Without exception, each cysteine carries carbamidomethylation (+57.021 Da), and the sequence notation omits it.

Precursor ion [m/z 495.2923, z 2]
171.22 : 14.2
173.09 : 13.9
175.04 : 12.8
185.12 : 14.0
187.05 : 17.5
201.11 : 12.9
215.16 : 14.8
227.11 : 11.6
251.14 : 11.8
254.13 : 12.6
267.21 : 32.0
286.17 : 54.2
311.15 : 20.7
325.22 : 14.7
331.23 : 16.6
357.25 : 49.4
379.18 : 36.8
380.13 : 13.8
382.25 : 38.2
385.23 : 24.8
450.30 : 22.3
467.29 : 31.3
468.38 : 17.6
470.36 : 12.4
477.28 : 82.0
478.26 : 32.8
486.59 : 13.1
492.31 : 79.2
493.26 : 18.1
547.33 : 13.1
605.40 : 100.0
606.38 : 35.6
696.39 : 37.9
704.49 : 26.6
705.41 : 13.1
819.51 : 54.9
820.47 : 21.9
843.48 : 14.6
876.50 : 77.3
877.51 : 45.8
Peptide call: LGDVILFGR
Confidence in the match: 99%
PTMs: none | Mass error: -0.5 ppm | Intensity explained: 55% | Residues whose order the peaks leave open: F7-G8
Matched peaks:
171.22 : 14.2 b2
173.09 : 13.9 unassigned
175.04 : 12.8 y1
185.12 : 14.0 unassigned
187.05 : 17.5 unassigned
201.11 : 12.9 unassigned
215.16 : 14.8 y2-NH3
227.11 : 11.6 unassigned
251.14 : 11.8 unassigned
254.13 : 12.6 unassigned
267.21 : 32.0 unassigned
286.17 : 54.2 b3
311.15 : 20.7 unassigned
325.22 : 14.7 unassigned
331.23 : 16.6 unassigned
357.25 : 49.4 unassigned
379.18 : 36.8 y3
380.13 : 13.8 unassigned
382.25 : 38.2 unassigned
385.23 : 24.8 b4
450.30 : 22.3 unassigned
467.29 : 31.3 unassigned
468.38 : 17.6 unassigned
470.36 : 12.4 a5
477.28 : 82.0 unassigned
478.26 : 32.8 unassigned
486.59 : 13.1 prec-H2O(2+)
492.31 : 79.2 y4
493.26 : 18.1 y4+i
547.33 : 13.1 unassigned
605.40 : 100.0 y5
606.38 : 35.6 y5+i
696.39 : 37.9 unassigned
704.49 : 26.6 y6
705.41 : 13.1 y6+i
819.51 : 54.9 y7
820.47 : 21.9 y7+i
843.48 : 14.6 unassigned
876.50 : 77.3 y8
877.51 : 45.8 y8+i

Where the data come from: The sample: organism: enrichment culture (Acetobacterium wieringae and Comamonas sp.); material: cells; medium: H2/bicarbonate minimal medium; treatment: isoprene; time: 10 days. Digestion enzyme: trypsin. Run on Orbitrap Fusion Lumos, fragmented with HCD. The fragment scans are low resolution (about ±0.5 m/z).